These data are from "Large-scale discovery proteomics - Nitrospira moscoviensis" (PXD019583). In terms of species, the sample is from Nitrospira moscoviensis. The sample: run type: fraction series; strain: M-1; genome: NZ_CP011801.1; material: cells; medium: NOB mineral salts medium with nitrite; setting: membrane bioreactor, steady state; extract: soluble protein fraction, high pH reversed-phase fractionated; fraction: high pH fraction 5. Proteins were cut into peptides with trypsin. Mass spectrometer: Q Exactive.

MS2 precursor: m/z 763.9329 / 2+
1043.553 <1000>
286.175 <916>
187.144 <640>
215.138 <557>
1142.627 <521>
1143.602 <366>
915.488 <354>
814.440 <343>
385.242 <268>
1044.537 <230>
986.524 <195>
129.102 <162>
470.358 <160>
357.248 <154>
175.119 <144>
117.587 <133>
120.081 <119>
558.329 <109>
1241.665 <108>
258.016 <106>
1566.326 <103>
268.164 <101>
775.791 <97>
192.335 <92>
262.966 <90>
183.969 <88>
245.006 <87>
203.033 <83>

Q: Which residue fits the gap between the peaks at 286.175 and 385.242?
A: Gap 99.067: valine (V), residue mass 99.068.

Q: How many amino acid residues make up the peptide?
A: 17 residues long.

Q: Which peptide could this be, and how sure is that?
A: TIAVVGATGAQGGGLVR
Confidence: very high
Alternative assignments: none in contention

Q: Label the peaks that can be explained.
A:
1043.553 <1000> y12
286.175 <916> b3
187.144 <640> a2
215.138 <557> b2
1142.627 <521> y13
1143.602 <366> ?
915.488 <354> y10
814.440 <343> y9
385.242 <268> b4
1044.537 <230> ?
986.524 <195> y11
129.102 <162> ?
470.358 <160> ?
357.248 <154> a4
175.119 <144> y1
117.587 <133> ?
120.081 <119> ?
558.329 <109> y6
1241.665 <108> y14
258.016 <106> ?
1566.326 <103> ?
268.164 <101> b3-H2O
775.791 <97> ?
192.335 <92> ?
262.966 <90> ?
183.969 <88> ?
245.006 <87> ?
203.033 <83> ?

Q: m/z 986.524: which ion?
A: The peak at m/z 986.524 belongs to y11, i.e. the last 11 residues (ATGAQGGGLVR), charge 1+.

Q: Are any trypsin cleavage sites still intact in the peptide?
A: No missed cleavages.

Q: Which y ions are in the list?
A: y1, y6, y9, y10, y11, y12, y13 and y14.